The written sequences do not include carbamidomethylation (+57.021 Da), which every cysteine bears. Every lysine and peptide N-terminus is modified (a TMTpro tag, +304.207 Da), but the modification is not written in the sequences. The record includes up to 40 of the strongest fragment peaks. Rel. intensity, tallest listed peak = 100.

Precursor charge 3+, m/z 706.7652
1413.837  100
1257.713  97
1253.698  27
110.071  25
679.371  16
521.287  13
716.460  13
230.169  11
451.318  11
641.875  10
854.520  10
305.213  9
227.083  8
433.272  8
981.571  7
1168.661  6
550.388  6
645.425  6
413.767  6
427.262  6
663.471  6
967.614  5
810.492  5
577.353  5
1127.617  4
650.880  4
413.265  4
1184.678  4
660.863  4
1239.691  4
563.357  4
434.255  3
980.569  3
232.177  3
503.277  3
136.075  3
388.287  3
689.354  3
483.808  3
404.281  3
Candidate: VLQAHISDTSVIVK
Confidence: 99%
Formula: C83[13C]14H166N20[15N]4O27; Calculated monoisotopic mass: 2117.2705 Da; Precursor error: +1.5 ppm; Intensity explained: 20%; Bond coverage: 9 of 13; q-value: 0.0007; Protein: Keratin 85 (Krt85, A7M777); Location: 266-279
Marked peaks: y1 (451.318), y2 (550.388), y3 (663.471), b1 (404.281), b3 (645.425), b4 (716.460), b5++ (427.262), b6++ (483.808), b8 (1168.661), immonium H (110.071), intact tag (305.213)

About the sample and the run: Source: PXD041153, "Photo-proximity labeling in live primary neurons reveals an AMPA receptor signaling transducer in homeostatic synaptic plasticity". Organism(s): Rattus norvegicus. Antibody-directed photo-proximity biotinylation in live neurons, streptavidin enrichment, digestion, TMT labelling and fractionation; nanoLC C18 120 min gradient on Orbitrap Exploris 480 with FAIMS (-50/-57/-64 V), positive DDA, HCD. The proteins underwent trypsin digestion. Tandem mass spectra were obtained on Orbitrap Exploris 480. The software merged each recognised isotope cluster into one peak at charge 1.